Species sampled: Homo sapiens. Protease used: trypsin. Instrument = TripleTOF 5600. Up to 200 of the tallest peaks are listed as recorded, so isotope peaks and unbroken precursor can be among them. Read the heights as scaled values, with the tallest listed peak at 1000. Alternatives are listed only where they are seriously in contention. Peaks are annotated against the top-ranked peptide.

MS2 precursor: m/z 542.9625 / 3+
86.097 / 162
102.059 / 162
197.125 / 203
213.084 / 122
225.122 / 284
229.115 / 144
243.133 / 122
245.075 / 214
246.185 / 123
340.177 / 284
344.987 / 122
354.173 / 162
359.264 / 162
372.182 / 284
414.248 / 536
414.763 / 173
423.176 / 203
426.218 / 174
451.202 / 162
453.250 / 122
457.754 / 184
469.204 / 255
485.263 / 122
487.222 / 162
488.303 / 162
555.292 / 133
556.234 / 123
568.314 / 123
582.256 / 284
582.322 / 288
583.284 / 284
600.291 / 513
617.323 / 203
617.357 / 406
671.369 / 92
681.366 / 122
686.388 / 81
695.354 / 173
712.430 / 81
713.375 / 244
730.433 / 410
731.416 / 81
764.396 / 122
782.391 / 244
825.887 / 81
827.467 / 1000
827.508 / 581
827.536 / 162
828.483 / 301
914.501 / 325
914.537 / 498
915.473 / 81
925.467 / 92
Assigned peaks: 414.248 y7 2+ | 600.291 b5 | 914.537 y8 | 730.433 y6 | 617.357 y5 | 225.122 b2-H2O | 372.182 b3 | 469.204 b4-H2O | 713.375 b6 | 782.391 b7-H2O | 695.354 b6-H2O | 86.097 immonium L/I | 354.173 b3-H2O | 359.264 y3 | 488.303 y4 | 246.185 y2 | 243.133 b2 | 485.263 int(LEEL) | 712.430 y6-H2O
Candidate sequences:
1. ELEDLLSPLEELVK, confident, 99%
Molecular formula: C73H123N15O26
Theoretical neutral mass: 1625.8764 Da
Cleavages seen: 10 of 13
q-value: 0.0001
Taxon: Homo sapiens
Measured neutral mass: 1625.866 Da